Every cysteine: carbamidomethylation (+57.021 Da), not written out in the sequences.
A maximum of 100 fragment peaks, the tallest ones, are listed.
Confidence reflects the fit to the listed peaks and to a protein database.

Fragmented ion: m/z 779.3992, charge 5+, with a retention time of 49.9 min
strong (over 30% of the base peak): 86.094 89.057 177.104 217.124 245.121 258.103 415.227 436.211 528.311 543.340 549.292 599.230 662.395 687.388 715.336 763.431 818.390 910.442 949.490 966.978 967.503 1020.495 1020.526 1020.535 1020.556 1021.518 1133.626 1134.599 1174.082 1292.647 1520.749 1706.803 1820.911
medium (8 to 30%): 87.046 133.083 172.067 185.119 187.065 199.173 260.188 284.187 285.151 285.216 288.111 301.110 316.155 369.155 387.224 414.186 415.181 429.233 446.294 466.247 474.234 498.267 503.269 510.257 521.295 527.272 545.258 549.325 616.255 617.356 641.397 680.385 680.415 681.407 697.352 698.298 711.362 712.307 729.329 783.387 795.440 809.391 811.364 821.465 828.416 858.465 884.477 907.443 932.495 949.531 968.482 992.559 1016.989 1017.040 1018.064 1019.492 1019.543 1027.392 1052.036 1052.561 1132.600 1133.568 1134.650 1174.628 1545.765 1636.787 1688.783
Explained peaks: 86.09 imm(L/I), 301.11 GNE internal, 415.18 LADD internal, 446.29 y4, 466.25 b10-H2O^2, 474.23 LCIS internal, 510.26 y9^2, 543.34 y5, 549.33 b6, 641.40 PFAVIL internal, 662.40 b7, 680.42 y6, 763.43 b8, 795.44 y7, 809.39 y14-H2O^2, 818.39 y14^2, 910.44 y16^2, 932.50 y8, 949.49 b10, 966.98 y17^2, 1019.54 y9, 1020.56 b11, 1052.04 y19^2, 1132.60 y10, 1133.63 b12, 1174.08 y21^2, 1292.65 y11, 1520.75 y13, 1688.78 y15-H2O, 1706.80 y15
Plausible peptides:
1. GLGHAILTGEALIGNEPFAVILADDLCISHDHPSVLK (very strong, 99%)
Modified residues: only the fixed ones | Elemental formula: C174H278N46O53S | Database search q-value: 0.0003

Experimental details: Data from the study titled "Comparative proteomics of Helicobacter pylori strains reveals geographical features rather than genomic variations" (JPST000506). The sample: organism: Helicobacter pylori. Digestion: trypsin.